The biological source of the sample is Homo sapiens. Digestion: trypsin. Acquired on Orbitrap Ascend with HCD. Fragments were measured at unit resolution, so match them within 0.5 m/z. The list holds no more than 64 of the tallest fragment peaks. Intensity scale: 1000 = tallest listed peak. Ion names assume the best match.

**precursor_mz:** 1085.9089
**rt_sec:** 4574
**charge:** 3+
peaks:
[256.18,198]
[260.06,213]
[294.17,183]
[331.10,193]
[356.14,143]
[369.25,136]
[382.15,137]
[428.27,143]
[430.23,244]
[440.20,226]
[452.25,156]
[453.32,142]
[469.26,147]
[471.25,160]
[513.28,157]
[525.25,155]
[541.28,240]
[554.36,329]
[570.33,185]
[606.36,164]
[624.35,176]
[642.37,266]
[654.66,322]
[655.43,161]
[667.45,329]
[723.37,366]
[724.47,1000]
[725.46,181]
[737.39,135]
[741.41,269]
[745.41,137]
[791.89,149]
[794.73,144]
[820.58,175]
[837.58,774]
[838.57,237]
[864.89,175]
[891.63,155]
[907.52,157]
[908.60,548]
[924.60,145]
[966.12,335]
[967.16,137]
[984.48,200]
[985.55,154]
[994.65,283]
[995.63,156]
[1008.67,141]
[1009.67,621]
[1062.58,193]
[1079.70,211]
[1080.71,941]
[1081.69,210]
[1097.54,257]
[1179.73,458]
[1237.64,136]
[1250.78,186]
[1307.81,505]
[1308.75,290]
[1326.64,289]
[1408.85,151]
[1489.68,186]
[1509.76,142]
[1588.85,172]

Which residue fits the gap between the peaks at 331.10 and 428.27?
The gap is 97.17, which matches proline (P), residue mass 97.05.

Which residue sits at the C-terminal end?
Lysine, K.

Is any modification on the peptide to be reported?
Reportable modification: yes; a heavy SILAC label on K34.

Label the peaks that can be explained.
y7: 724.47
y11: 1080.71
y8: 837.58
y10: 1009.67
y9: 908.60
y14: 1307.81
y12: 1179.73
b8-H2O: 723.37
y5: 554.36
y6: 667.45
y14++: 654.66
y14 isotope: 1308.75
b14: 1326.64
b21-H2O++: 994.65
b8: 741.41
b7: 642.37
b11: 1097.54
b6: 541.28
y4: 440.20
b3: 260.06
y11 isotope: 1081.69
b10: 984.48
y2: 256.18
b4: 331.10
y11-H2O: 1062.58
b15: 1489.68
y13: 1250.78
y7 isotope: 725.46
b7-H2O: 624.35
y8-NH3: 820.58
b16: 1588.85
a6: 513.28
y9-NH3: 891.63
b10 isotope: 985.55
y15: 1408.85
b19++: 924.60
b5: 428.27
y16: 1509.76
b15++: 745.41
b13-H2O: 1237.64
y3: 369.25

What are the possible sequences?
SGDAPLTVNELGTAYVSATTGAVATALGLNALTK(+8.01) (prob. 0.99)

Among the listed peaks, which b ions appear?
b3, b4, b5, b6, b7, b8, b10, b11, b14, b15, b16 and b19.

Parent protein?
Sideroflexin-1 (SFXN1, Q9H9B4), residues 137 to 170.

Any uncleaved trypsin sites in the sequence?
Missed sites: 0.

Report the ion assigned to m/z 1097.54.
The m/z 1097.54 peak is b11, meaning the first 11 residues (SGDAPLTVNEL), charge 1+.